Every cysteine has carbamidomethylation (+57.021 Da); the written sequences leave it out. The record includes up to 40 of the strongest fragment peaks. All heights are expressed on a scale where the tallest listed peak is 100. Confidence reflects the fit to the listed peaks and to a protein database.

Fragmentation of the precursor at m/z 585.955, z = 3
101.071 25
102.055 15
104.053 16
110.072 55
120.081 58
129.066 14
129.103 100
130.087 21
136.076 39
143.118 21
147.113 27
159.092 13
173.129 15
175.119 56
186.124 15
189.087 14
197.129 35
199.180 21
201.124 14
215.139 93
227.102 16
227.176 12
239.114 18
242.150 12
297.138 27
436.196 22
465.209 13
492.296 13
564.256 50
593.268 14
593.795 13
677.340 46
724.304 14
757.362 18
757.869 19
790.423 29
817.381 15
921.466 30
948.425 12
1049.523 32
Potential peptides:
- ELPETHQMLLQTCR (prob. 99%)
Mods: only the fixed ones | Calculated monoisotopic mass: 1754.8444 Da | Matched intensity: 61% | Protein match: Short-chain specific acyl-CoA dehydrogenase, mitochondrial (ACADS, P16219) | Precursor neutral mass: 1754.843 Da | Residues whose order the peaks leave open: E1-L2, P3-T5, T12-C13
Matched peaks: imm Q at 101.071, a1 at 102.055, imm M at 104.053, imm H at 110.072, y1 at 175.119, internal LL-CO at 199.180, a2 at 215.139, internal PE at 227.102, internal LL at 227.176, internal TH at 239.114, internal LQ at 242.150, y3 at 436.196, internal PETH at 465.209, y4 at 564.256, internal PETHQ at 593.268, y9 2+ at 593.795, y5 at 677.340, internal PETHQM at 724.304, y12 2+ at 757.362, y12 2+ isotope at 757.869, y6 at 790.423, b7-H2O at 817.381, y7 at 921.466, b8-H2O at 948.425, y8 at 1049.523

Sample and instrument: The sample under study is from Homo sapiens. Recorded for this sample: material: liver tissue; method: LC-MS/MS, Q Exactive HF. Tandem mass spectra were obtained by HCD.